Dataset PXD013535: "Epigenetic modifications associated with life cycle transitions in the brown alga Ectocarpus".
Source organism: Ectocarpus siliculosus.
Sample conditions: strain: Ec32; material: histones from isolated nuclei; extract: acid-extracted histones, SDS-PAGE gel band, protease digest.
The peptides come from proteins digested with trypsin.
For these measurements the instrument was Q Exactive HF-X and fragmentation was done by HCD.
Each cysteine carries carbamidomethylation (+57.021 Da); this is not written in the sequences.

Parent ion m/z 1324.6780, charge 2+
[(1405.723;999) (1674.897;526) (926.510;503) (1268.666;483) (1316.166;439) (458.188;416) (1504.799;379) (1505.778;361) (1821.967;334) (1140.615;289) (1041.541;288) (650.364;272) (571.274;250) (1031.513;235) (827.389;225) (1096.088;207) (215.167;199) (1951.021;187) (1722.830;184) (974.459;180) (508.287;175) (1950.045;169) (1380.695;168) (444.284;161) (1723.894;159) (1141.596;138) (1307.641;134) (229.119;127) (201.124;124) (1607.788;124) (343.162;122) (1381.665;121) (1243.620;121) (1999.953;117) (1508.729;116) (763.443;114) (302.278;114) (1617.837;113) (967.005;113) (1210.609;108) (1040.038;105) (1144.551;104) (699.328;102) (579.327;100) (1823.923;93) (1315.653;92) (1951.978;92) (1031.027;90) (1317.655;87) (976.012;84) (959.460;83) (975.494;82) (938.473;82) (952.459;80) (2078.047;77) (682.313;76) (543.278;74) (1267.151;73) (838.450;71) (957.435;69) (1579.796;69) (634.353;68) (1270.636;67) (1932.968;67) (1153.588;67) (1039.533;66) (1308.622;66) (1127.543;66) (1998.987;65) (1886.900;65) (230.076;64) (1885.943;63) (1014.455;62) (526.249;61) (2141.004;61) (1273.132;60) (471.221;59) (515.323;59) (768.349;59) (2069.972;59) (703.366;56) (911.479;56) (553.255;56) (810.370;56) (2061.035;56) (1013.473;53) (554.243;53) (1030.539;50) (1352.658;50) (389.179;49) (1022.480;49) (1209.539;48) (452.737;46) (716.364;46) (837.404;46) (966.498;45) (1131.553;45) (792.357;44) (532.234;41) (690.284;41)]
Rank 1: DINDLQQFGLVHQVDYIAASFVR (0.99)
Elemental formula: C120H182N32O36
Theoretical neutral mass: 2647.3395 Da
Explained intensity: 71%
Bonds covered: 18 of 22
Protein match: Pyruvate kinase (Esi_0349_0012, D7FYR2)
Residues: 197-219
Order not shown by the fragments: G9-L10, S20-R23
Labelled peaks: y12+ (1405.723), y15+ (1674.897), y8+ (926.510), y11+ (1268.666), precursor-NH3++ (1316.166), b4+ (458.188), y13+ (1504.799), y16+ (1821.967), y10+ (1140.615), y9+ (1041.541), y6+ (650.364), b5+ (571.274), b7+ (827.389), y19++ (1096.088), b15+ (1722.830), b8+ (974.459), y4+ (508.287), y17+ (1950.045), b12+ (1380.695), b2+ (229.119), a2+ (201.124), b14+ (1607.788), b3+ (343.162), b11+ (1243.620), b13+ (1508.729), y7+ (763.443), y17-NH3++ (967.005), y21++ (1210.609), y18++ M+1 (1040.038), b10+ (1144.551), b6+ (699.328), y5+ (579.327), precursor-H2O++ (1315.653), y18-NH3++ (1031.027), y18+ (2078.047), b6-NH3+ (682.313), a5+ (543.278), y22++ (1267.151), b8-NH3+ (957.435), y17-NH3+ (1932.968), y20++ (1153.588), y18++ (1039.533), b10-NH3+ (1127.543), b17+ (1998.987), ND internal (230.076), b16+ (1885.943), b9-NH3+ (1014.455), NDLQ internal (471.221), y12++ (703.366), y16++ (911.479), b5-H2O+ (553.255), b7-NH3+ (810.370), y18-NH3+ (2061.035), b9-H2O+ (1013.473), b5-NH3+ (554.243), y18-H2O++ (1030.539), y17-H2O++ (966.498)